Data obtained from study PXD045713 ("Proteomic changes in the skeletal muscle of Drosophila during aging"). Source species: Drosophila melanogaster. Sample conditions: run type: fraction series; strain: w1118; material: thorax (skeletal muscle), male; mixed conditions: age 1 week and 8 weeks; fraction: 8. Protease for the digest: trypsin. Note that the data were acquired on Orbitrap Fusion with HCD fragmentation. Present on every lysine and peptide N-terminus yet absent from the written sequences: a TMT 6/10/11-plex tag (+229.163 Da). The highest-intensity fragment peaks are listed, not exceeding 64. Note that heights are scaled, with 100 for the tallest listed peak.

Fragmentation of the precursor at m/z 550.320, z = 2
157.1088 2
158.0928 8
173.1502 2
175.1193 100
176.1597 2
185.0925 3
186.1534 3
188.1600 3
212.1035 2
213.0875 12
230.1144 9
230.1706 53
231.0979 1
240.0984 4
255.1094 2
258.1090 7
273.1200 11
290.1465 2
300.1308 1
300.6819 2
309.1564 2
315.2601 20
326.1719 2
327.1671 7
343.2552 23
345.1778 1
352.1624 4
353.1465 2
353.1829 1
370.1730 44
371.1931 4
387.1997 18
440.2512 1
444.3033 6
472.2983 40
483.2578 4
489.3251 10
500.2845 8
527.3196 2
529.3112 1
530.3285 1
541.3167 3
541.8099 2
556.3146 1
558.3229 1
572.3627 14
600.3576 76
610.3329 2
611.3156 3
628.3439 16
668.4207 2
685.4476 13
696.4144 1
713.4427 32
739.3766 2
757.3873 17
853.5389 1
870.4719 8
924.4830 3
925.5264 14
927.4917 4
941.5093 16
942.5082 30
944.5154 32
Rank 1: IEQLPDR 0.99
Chemical formula: C45[13C]4H83N12[15N]O15 | Theoretical neutral mass: 1098.6236 Da | Backbone bonds with an ion: 6 of 6 | Precursor neutral mass: 1098.625 Da
Peak annotations: y1 = 175.1193, b3 = 600.3576, cleaved tag = 230.1706, y3-NH3 = 370.1730, b2 = 472.2983, b4 = 713.4427, b1 = 343.2552, a1 = 315.2601, y3 = 387.1997, y6 = 757.3873, y5 = 628.3439, b6 = 925.5264, a3 = 572.3627, a4 = 685.4476, internal-PD = 213.0875, y2-NH3 = 273.1200, internal-EQ-CO = 230.1144, y1-NH3 = 158.0928, y4 = 500.2845, internal-EQ = 258.1090, a2 = 444.3033, y4-NH3 = 483.2578, internal-EQ-H2O = 240.0984, internal-EQL = 371.1931, internal-PD-CO = 185.0925, parent-H2O 2+ = 541.3167, y5-NH3 = 611.3156, y5-H2O = 610.3329, y6-H2O = 739.3766, y1-H2O = 157.1088, parent-NH3 2+ = 541.8099, internal-LPD = 326.1719, y2 = 290.1465, internal-EQL-H2O = 353.1829, b4-NH3 = 696.4144